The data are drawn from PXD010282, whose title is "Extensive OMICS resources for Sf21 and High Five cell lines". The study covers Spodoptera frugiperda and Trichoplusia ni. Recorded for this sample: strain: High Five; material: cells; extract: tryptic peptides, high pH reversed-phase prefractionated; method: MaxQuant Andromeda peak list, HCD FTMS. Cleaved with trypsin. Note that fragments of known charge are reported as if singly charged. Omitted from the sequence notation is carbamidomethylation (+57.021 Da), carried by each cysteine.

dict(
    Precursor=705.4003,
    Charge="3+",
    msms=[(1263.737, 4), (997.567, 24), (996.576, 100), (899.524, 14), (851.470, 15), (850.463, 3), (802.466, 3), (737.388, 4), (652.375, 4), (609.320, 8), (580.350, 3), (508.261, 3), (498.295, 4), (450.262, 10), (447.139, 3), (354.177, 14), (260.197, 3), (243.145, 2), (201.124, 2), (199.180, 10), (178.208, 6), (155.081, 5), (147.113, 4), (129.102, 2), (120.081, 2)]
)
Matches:
1. LLAAEPGAQPGLPPTVVDQIK	90%
Modified residues: none
Monoisotopic mass: 2113.1783 Da
Precursor mass error: +0.4 ppm
Share of listed intensity explained: 77%
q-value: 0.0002
From protein: General transcription factor IIH subunit 4 (LOC113501999, A0A7E5WEM2)
Residues: 386-406
Measured neutral mass: 2113.179 Da
Order not shown by the fragments: L1-E5, P6-G7, A8-Q9, P10-L12, T15-Q19
Annotation:
ion	m/z
y1-H2O	129.102
y1	147.113
PG internal	155.081
a2	199.180
TV internal	201.124
y2	260.197
PGAQ internal	354.177
y8 2+	450.262
b5	498.295
b7	652.375
y7	802.466
b9	851.470
y8	899.524
y9	996.576
y12	1263.737